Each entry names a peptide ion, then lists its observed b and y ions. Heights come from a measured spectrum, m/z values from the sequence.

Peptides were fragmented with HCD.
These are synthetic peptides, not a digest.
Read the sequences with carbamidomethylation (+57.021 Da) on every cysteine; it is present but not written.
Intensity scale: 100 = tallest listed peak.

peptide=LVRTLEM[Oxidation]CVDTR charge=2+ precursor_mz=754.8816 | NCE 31
<peaks>
{175.119, 5} = y1+
{213.160, 2} = b2+
{276.167, 100} = y2+
{369.261, 3} = b3+
{391.194, 2} = y3+
{650.293, 2} = y5+
{712.435, 5} = b6+
{797.328, 2} = y6+
{859.471, 1} = b7+
{926.371, 1} = y7+
{1140.502, 3} = y9+
{1233.597, 27} = b10+
</peaks>

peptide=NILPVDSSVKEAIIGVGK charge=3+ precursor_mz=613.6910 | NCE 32
<peaks>
{147.113, 5} = y1+
{204.134, 16} = y2+
{228.134, 41} = b2+
{303.203, 3} = y3+
{341.218, 12} = b3+
{360.224, 14} = y4+
{473.308, 8} = y5+
{586.392, 2} = y6+
{594.353, 5} = y12++
{651.867, 14} = y13++
{652.366, 2} = b6+
{657.429, 3} = y7+
{701.401, 10} = y14++
{749.927, 100} = y15++
{786.472, 7} = y8+
{806.469, 55} = y16++
{914.567, 8} = y9+
{1013.635, 4} = y10+
{1100.667, 4} = y11+
{1187.699, 5} = y12+
{1302.726, 8} = y13+
{1401.795, 1} = y14+
</peaks>

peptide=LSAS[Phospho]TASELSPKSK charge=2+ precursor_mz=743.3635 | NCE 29
<peaks>
{147.113, 16} = y1+
{201.123, 22} = b2+
{234.145, 21} = y2+
{459.293, 100} = y4+
{546.325, 73} = y5+
{607.787, 6} = y11++
{643.305, 10} = y12++
{659.409, 31} = y6+
{686.821, 27} = y13++
{788.451, 27} = y7+
{875.483, 89} = y8+
{946.520, 45} = y9+
{1047.568, 24} = y10+
{1214.566, 13} = y11+
</peaks>

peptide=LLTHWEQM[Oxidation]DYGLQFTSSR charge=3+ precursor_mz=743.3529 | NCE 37
<peaks>
{175.119, 25} = y1+
{225.619, 2} = y4++
{227.175, 14} = b2+
{262.151, 12} = y2+
{328.223, 2} = b3+
{349.183, 29} = y3+
{390.706, 2} = b6++
{450.231, 57} = y4+
{454.735, 4} = b7++
{465.282, 19} = b4+
{528.253, 4} = b8++
{585.766, 5} = b9++
{597.299, 100} = y5+
{651.361, 20} = b5+
{725.358, 91} = y6+
{780.404, 24} = b6+
{838.442, 21} = y7+
{895.463, 78} = y8+
{908.462, 19} = b7+
{1055.498, 3} = b8+
{1058.526, 15} = y9+
{1170.525, 16} = b9+
{1173.553, 9} = y10+
{1333.588, 1} = b10+
{1390.610, 7} = b11+
</peaks>

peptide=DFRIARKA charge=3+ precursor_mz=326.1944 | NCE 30
<peaks>
{210.106, 7} = b3++
{218.150, 7} = y2+
{223.148, 2} = y4++
{263.103, 3} = b2+
{279.690, 4} = y5++
{357.740, 54} = y6++
{374.251, 17} = y3+
{380.217, 6} = b6++
{419.204, 19} = b3+
{431.275, 100} = y7++
{444.264, 7} = b7++
{445.288, 41} = y4+
{532.288, 3} = b4+
{558.372, 17} = y5+
</peaks>

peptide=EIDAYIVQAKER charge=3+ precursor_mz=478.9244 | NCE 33
<peaks>
{175.119, 17} = y1+
{243.134, 7} = b2+
{252.150, 1} = y4++
{304.162, 10} = y2+
{316.180, 15} = y5++
{358.161, 1} = b3+
{365.714, 67} = y6++
{422.256, 65} = y7++
{432.257, 15} = y3+
{503.294, 50} = y4+
{503.788, 61} = y8++
{539.306, 21} = y9++
{596.820, 32} = y10++
{631.352, 78} = y5+
{730.421, 100} = y6+
{843.505, 31} = y7+
{1006.568, 5} = y8+
</peaks>

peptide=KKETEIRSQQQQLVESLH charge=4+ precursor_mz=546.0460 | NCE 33
<peaks>
{129.102, 23} = b2++
{156.077, 100} = y1+
{257.197, 6} = b2+
{269.161, 16} = y2+
{292.656, 5} = y5++
{308.669, 2} = b5++
{349.198, 1} = y6++
{356.193, 23} = y3+
{367.540, 5} = b9+++
{386.240, 3} = b3+
{410.226, 18} = b10+++
{443.261, 5} = b7++
{452.913, 13} = b11+++
{484.923, 1} = y12+++
{485.235, 41} = y4+
{486.777, 4} = b8++
{487.287, 3} = b4+
{495.599, 5} = b12+++
{533.293, 3} = b13+++
{550.807, 41} = b9++
{584.304, 53} = y5+
{599.315, 1} = y15+++
{614.836, 67} = b10++
{616.330, 7} = b5+
{678.865, 52} = b11++
{697.388, 22} = y6+
{726.881, 2} = y12++
{729.414, 4} = b6+
{742.894, 37} = b12++
{799.436, 9} = b13++
{825.446, 3} = y7+
</peaks>

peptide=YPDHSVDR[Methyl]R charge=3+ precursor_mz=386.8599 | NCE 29
<peaks>
{173.121, 10} = y2++
{175.119, 7} = y1+
{261.123, 1} = b2+
{323.685, 9} = y5++
{345.236, 8} = y2+
{392.215, 100} = y6++
{449.728, 45} = y7++
{498.254, 87} = y8++
{646.363, 1} = y5+
</peaks>

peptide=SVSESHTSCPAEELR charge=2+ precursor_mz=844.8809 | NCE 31
<peaks>
{175.119, 16} = y1+
{187.108, 16} = b2+
{274.140, 10} = b3+
{288.203, 31} = y2+
{403.182, 3} = b4+
{417.246, 16} = y3+
{488.195, 1} = b9++
{490.214, 2} = b5+
{546.288, 2} = y4+
{600.277, 38} = y10++
{617.325, 2} = y5+
{627.273, 21} = b6+
{643.793, 28} = y11++
{708.315, 12} = y12++
{714.378, 56} = y6+
{728.321, 23} = b7+
{751.831, 56} = y13++
{801.365, 3} = y14++
{815.353, 8} = b8+
{874.409, 34} = y7+
{961.441, 84} = y8+
{975.384, 13} = b9+
{1062.488, 100} = y9+
{1199.547, 34} = y10+
{1272.516, 3} = b12+
{1286.579, 20} = y11+
{1401.559, 8} = b13+
{1502.654, 7} = y13+
{1514.643, 2} = b14+
</peaks>

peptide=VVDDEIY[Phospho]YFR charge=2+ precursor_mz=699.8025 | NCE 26
<peaks>
{175.119, 4} = y1+
{199.144, 31} = b2+
{314.171, 9} = b3+
{322.187, 4} = y2+
{429.198, 6} = b4+
{485.251, 9} = y3+
{543.221, 2} = y7++
{558.241, 7} = b5+
{600.734, 6} = y8++
{650.268, 8} = y9++
{671.325, 3} = b6+
{728.280, 35} = y4+
{841.364, 25} = y5+
{914.354, 2} = b7+
{970.407, 7} = y6+
{1085.434, 19} = y7+
{1200.461, 100} = y8+
{1299.529, 6} = y9+
</peaks>